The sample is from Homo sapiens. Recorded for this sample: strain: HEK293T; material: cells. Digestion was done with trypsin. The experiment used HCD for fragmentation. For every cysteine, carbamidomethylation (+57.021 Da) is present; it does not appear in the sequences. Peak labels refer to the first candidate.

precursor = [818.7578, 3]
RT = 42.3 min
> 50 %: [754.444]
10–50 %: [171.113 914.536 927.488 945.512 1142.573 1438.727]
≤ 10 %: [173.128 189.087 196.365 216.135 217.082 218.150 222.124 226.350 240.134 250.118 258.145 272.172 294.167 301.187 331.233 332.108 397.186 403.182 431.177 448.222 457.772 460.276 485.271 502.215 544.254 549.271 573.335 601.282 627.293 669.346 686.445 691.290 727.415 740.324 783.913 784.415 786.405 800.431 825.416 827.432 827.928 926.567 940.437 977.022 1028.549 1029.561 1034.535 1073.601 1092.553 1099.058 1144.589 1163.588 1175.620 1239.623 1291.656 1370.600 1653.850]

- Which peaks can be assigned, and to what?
  - 218.15: y2+
- 331.23: y3+
- 460.28: y4+
- 686.45: y6+
- 914.54: y8+
- 457.77: y8++
- 1029.56: y9+
- 1144.59: y10+
- 1291.66: y11+
- 1438.73: y12+
- 783.91: y13++
- 1653.85: y14+
- 827.43: y14++
- 927.49: y16++
- 977.02: y17++
- 1034.54: y18++
- 1099.06: y19++
- 1142.57: y20++
- 171.11: b2+
- 258.15: b3+
- 502.22: b5+
- 601.28: b6+
- 1163.59: b11+
- 240.13: b3-H2O+
- 332.11: int SED
- 431.18: int SEDV
- 784.42: y13++ 13C
- 827.93: y14++ 13C

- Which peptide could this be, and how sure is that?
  {"GLSEDVSISKFFDDPMLLELAK": 0.99}

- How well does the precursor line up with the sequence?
  The calculated value is m/z 818.7539, and the resulting error is +4.7 ppm.